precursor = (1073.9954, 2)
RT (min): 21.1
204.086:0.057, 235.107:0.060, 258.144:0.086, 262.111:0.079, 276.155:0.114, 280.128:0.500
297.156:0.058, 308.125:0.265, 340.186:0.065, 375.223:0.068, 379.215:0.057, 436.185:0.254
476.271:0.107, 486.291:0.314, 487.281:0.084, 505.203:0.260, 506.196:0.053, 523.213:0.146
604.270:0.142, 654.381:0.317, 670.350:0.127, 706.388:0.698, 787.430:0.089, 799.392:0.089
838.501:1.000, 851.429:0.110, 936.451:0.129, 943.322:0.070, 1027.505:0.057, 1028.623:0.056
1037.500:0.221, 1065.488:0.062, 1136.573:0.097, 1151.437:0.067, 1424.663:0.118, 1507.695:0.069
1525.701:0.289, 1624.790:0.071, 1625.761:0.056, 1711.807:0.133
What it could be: {"[+57.0215]-SYQSVTC[+57.0215]QVTHEGHTVEK": 0.70}
Assignments:
204.086:0.057 <?>, 235.107:0.060 <?>, 258.144:0.086 <y(2)-H2O>, 262.111:0.079 <?>, 276.155:0.114 <y(2)>, 280.128:0.500 <a(2)>
297.156:0.058 <?>, 308.125:0.265 <b(2)>, 340.186:0.065 <?>, 375.223:0.068 <y(3)>, 379.215:0.057 <?>, 436.185:0.254 <b(3)>
476.271:0.107 <y(4)>, 486.291:0.314 <?>, 487.281:0.084 <?>, 505.203:0.260 <b(4)-H2O>, 506.196:0.053 <?>, 523.213:0.146 <b(4)>
604.270:0.142 <b(5)-H2O>, 654.381:0.317 <?>, 670.350:0.127 <y(6)>, 706.388:0.698 <?>, 787.430:0.089 <?>, 799.392:0.089 <y(7)>
838.501:1.000 <?>, 851.429:0.110 <?>, 936.451:0.129 <y(8)>, 943.322:0.070 <?>, 1027.505:0.057 <?>, 1028.623:0.056 <?>
1037.500:0.221 <y(9)>, 1065.488:0.062 <prec-NH3++>, 1136.573:0.097 <y(10)>, 1151.437:0.067 <?>, 1424.663:0.118 <y(12)>, 1507.695:0.069 <y(13)-H2O>
1525.701:0.289 <y(13)>, 1624.790:0.071 <y(14)>, 1625.761:0.056 <?>, 1711.807:0.133 <y(15)>

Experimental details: Species of origin: Mus musculus. The sample: extract: anti-Kv1.2 immunoprecipitate (CHAPS-solubilised). The proteins underwent trypsin digestion. MS used: Q Exactive.